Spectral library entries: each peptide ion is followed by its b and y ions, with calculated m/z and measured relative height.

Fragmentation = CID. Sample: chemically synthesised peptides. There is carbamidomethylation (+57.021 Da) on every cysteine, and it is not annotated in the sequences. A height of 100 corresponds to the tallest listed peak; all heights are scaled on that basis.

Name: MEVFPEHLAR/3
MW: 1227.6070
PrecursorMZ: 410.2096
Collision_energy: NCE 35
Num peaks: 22
175.119 1 y1
246.156 1 y2
248.653 2 y4++
261.090 26 b2
313.174 1 y5++
359.240 3 y3
360.159 6 b3
361.701 30 y6++
435.235 24 y7++
435.694 13 b7++
484.769 100 y8++
492.236 1 b8++
496.299 2 y4
507.227 1 b4
527.755 1 b9++
549.291 54 y9++
604.280 1 b5
625.342 1 y5
722.394 14 y6
733.323 1 b6
869.463 1 y7
870.381 1 b7

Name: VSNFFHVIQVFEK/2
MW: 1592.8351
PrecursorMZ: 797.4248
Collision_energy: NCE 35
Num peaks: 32
276.155 4 y2
301.151 4 b3
382.221 1 y6++
416.211 1 b7++
423.224 26 y3
448.219 7 b4
500.285 7 y8++
522.292 17 y4
536.782 4 b9++
573.819 6 y9++
586.317 4 b10++
595.287 9 b5
647.353 10 y10++
650.351 25 y5
659.851 2 b11++
704.375 50 y11++
724.372 6 b12++
732.346 32 b6
747.891 38 y12++
763.435 57 y6
831.415 37 b7
862.503 49 y7
944.499 28 b8
999.562 100 y8
1072.557 26 b9
1146.631 58 y9
1171.626 41 b10
1293.699 11 y10
1318.694 24 b11
1407.742 2 y11
1447.737 20 b12
1494.774 1 y12

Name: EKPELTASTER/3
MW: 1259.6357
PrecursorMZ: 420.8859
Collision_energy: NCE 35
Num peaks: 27
175.119 9 y1
178.102 1 b3++
203.108 5 y3++
246.624 19 y4++
258.145 16 b2
282.143 33 y5++
299.166 4 b5++
304.162 17 y2
332.667 31 y6++
349.690 17 b6++
355.198 5 b3
385.208 50 b7++
389.209 9 y7++
405.209 44 y3
428.724 5 b8++
479.248 9 b9++
484.240 4 b4
492.241 100 y4
502.256 5 y9++
543.769 3 b10++
563.278 47 y5
566.304 8 y10++
597.324 11 b5
664.326 6 y6
698.372 11 b6
769.409 4 b7
856.441 1 b8

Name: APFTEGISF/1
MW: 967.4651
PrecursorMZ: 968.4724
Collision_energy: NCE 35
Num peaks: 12
316.166 1 b3
366.202 1 y3
417.213 5 b4
423.224 1 y4
546.256 19 b5
552.266 3 y5
603.277 18 b6
653.314 12 y6
716.361 100 b7
800.383 5 y7
803.393 30 b8
897.435 5 y8

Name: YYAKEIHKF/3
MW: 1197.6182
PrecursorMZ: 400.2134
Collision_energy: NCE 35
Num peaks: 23
166.086 7 y1
216.124 2 y3++
263.637 1 b4++
272.666 27 y4++
294.181 5 y2
327.134 14 b2
328.158 7 b5++
337.187 1 y5++
384.700 2 b6++
401.235 1 y6++
431.240 10 y3
436.753 100 y7++
453.229 1 b7++
517.277 5 b8++
518.285 61 y8++
526.266 29 b4
544.324 3 y4
655.309 8 b5
673.367 5 y5
768.393 1 b6
801.462 1 y6
872.499 1 y7
905.452 1 b7

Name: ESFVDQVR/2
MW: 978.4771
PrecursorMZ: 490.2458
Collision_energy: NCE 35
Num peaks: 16
175.119 16 y1
217.082 2 b2
274.187 18 y2
308.674 1 y5++
364.150 3 b3
382.208 14 y6++
402.246 17 y3
425.725 1 y7++
463.219 6 b4
517.273 100 y4
578.246 2 b5
616.341 19 y5
706.304 1 b6
763.410 8 y6
805.373 2 b7
850.442 1 y7

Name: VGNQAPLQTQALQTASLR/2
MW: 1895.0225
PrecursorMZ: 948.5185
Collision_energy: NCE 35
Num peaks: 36
271.140 1 b3
288.203 1 y2
375.235 5 y3
399.199 3 b4
446.272 4 y4
470.236 12 b5
494.283 1 y9++
547.320 13 y5
567.289 1 b6
665.378 1 y12++
675.378 16 y6
680.373 3 b7
713.904 7 y13++
749.423 5 y14++
788.462 11 y7
808.431 5 b8
813.452 2 y15++
859.500 12 y8
870.474 3 y16++
898.984 1 y17++
909.479 2 b9
987.558 11 y9
1037.537 3 b10
1088.606 23 y10
1108.575 3 b11
1216.664 11 y11
1221.659 7 b12
1329.749 2 y12
1349.717 6 b13
1426.801 100 y13
1450.765 2 b14
1497.838 9 y14
1521.802 3 b15
1608.834 1 b16
1625.897 1 y15
1721.918 2 b17

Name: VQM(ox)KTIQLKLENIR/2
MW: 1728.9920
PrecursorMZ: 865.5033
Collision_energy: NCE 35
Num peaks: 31
288.203 3 y2
375.170 6 b3
402.246 28 y3
423.231 1 b7++
443.279 1 y7++
503.265 7 b4
507.309 1 y8++
531.289 38 y4
600.363 2 b10++
604.312 13 b5
614.375 10 y10++
644.373 76 y5
678.422 23 y11++
717.396 15 b6
721.905 1 b12++
751.940 90 y12++
772.468 66 y6
778.447 4 b13++
845.455 14 b7
885.552 51 y7
958.539 20 b8
1013.610 81 y8
1086.634 19 b9
1126.694 57 y9
1199.718 11 b10
1227.742 100 y10
1328.761 17 b11
1355.837 23 y11
1442.804 4 b12
1502.872 8 y12
1555.888 7 b13

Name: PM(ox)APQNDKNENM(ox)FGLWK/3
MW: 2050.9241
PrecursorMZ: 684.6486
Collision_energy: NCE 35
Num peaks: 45
223.642 1 y3++
245.095 16 b2
252.152 5 y4++
316.133 14 b3
333.192 7 y2
399.204 1 y6++
413.185 1 b4
446.276 2 y3
449.708 1 b8++
456.226 2 y7++
503.298 5 y4
506.729 3 b9++
520.747 1 y8++
541.244 5 b5
571.251 5 b10++
577.769 2 y9++
628.272 3 b11++
641.816 25 y10++
650.366 8 y5
655.287 9 b6
699.330 2 y11++
756.351 6 y12++
770.314 13 b7
775.324 1 b13++
797.401 5 y6
803.835 2 b14++
820.380 5 y13++
860.377 11 b15++
868.907 89 y14++
898.409 8 b8
904.425 100 y15++
911.444 10 y7
953.417 4 b16++
977.943 18 y16++
1012.452 1 b9
1040.487 7 y8
1141.494 1 b10
1154.530 9 y9
1255.537 1 b11
1282.625 1 y10
1397.652 1 y11
1402.573 1 b12
1511.695 1 y12
1549.641 1 b13
1639.753 1 y13

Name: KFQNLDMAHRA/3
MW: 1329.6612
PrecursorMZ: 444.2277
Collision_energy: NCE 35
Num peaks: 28
192.111 10 y3++
227.630 13 y4++
246.156 7 y2
259.640 1 b4++
276.171 6 b2
293.150 46 y5++
316.182 3 b5++
350.663 11 y6++
373.695 5 b6++
383.215 53 y3
404.229 5 b3
407.205 4 y7++
439.215 2 b7++
454.252 48 y4
464.227 6 y8++
518.272 14 b4
528.256 9 y9++
543.263 5 b9++
585.293 36 y5
601.790 100 y10++
621.314 3 b10++
631.356 6 b5
700.320 18 y6
746.383 40 b6
813.404 1 y7
877.424 9 b7
927.447 2 y8
948.461 2 b8

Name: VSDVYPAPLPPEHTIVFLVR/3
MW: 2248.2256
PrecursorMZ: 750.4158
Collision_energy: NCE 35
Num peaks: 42
267.674 1 y4++
274.187 1 y2
302.135 3 b3
317.208 1 y5++
387.271 1 y3
401.203 4 b4
424.274 1 y7++
492.803 1 y8++
534.340 2 y4
557.324 1 y9++
564.266 18 b5
633.408 2 y5
654.377 9 y11++
661.319 5 b6
701.854 4 b13++
710.919 2 y12++
732.356 36 b7
746.492 1 y6
759.446 5 y13++
794.964 2 y14++
808.920 2 b15++
829.409 2 b8
843.490 100 y15++
847.540 3 y7
858.454 4 b16++
925.022 36 y16++
931.988 1 b17++
942.493 3 b9
974.556 4 y17++
984.599 2 y8
988.530 5 b18++
1032.070 3 y18++
1038.064 3 b19++
1039.546 1 b10
1075.586 3 y19++
1136.599 1 b11
1210.694 1 y10
1265.641 1 b12
1307.747 1 y11
1402.700 1 b13
1517.884 1 y13
1685.974 1 y15

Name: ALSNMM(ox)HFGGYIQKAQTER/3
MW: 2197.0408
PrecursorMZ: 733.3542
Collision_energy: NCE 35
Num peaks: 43
267.138 1 y4++
272.160 16 b3
304.162 8 y2
366.704 10 y6++
386.203 1 b4
401.173 10 b7++
405.209 23 y3
430.733 12 y7++
487.275 18 y8++
503.218 14 b9++
517.244 8 b5
533.268 31 y4
597.317 30 y10++
604.305 100 y5
613.260 27 b11++
625.828 73 y11++
664.279 9 b6
699.362 79 y12++
767.892 82 y13++
797.879 7 b14++
801.338 24 b7
833.397 87 b15++
860.458 50 y7
897.427 19 b16++
906.930 32 y15++
947.951 9 b17++
948.407 30 b8
963.951 55 y16++
973.543 16 y8
1005.428 12 b9
1007.467 87 y17++
1012.472 18 b18++
1062.450 12 b10
1064.009 14 y18++
1136.606 13 y9
1193.627 10 y10
1225.513 18 b11
1250.649 7 y11
1338.597 18 b12
1397.717 1 y12
1466.656 7 b13
1534.776 1 y13
1894.894 1 b17

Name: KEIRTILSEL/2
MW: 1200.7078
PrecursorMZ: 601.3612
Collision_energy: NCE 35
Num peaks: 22
258.145 1 b2
261.145 5 y2
348.177 10 y3
371.229 3 b3
371.235 3 b6++
416.250 1 y7++
427.777 12 b7++
461.261 7 y4
471.293 8 b8++
472.792 1 y8++
527.330 21 b4
535.814 100 b9++
574.345 2 y5
628.378 2 b5
675.392 1 y6
741.462 17 b6
831.493 4 y7
854.546 39 b7
941.578 15 b8
944.578 14 y8
1070.620 5 b9
1073.620 20 y9